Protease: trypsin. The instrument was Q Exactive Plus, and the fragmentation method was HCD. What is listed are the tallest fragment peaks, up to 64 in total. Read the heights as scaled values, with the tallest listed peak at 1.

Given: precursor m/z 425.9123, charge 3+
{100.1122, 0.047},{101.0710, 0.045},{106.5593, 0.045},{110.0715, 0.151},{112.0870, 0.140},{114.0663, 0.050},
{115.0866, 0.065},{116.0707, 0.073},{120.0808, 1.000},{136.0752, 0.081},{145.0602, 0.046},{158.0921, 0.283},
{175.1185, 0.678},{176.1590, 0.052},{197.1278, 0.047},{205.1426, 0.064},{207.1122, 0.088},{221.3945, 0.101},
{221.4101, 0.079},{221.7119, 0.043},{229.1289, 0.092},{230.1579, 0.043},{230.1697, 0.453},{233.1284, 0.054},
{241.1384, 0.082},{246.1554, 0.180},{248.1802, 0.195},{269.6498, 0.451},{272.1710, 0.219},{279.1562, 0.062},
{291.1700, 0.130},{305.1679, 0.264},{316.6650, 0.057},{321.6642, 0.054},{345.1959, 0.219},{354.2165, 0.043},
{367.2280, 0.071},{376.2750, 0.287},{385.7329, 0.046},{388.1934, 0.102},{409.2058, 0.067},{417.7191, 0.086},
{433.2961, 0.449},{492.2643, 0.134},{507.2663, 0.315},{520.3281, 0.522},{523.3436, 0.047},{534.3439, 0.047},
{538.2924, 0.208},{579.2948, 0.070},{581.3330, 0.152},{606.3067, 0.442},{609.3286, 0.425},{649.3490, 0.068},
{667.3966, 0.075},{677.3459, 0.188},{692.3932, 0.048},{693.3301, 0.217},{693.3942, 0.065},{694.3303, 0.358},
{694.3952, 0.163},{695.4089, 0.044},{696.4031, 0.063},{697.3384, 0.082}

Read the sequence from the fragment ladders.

Precursor m/z 425.9123 at 3+ works out to 1274.715 Da neutral mass.

y fragments, read from the C-terminus, starting with one water and one proton (19.018):
y1 376.2750: +357.2572 = K(+229.16)
y2 433.2961: +57.0211 = G
y3 520.3281: +87.0320 = S
y4 667.3966: +147.0685 = F
Final y -> MH+: 608.33 = an unresolved gap

We read the b series from the N-terminus, starting from a proton (1.007):
b1 367.2280: +366.2207 = H with the terminal +229.16
b? 538.2924: +171.0644 = a mass that would fit G + N
b? 609.3286: +71.0362 = A

What the steps support is (+229.16)-H[171.0644 Da]AFSGK(+229.16); they leave the rest open.

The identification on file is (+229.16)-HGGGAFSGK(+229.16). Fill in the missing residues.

171.0644: GGG, 171.064 by calculation
Whole peptide: calculated 1274.714 Da, measured 1274.715.

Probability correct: 0.99
Fragment ions:
110.0715 → H immonium
120.0808 → F immonium
230.1697 → cleaved tag
241.1384 → b3++
269.6498 → b4++
305.1679 → b5++
367.2280 → b1+
376.2750 → y1+
433.2961 → y2+
520.3281 → y3+
538.2924 → b4+
581.3330 → a5+
609.3286 → b5+
667.3966 → y4+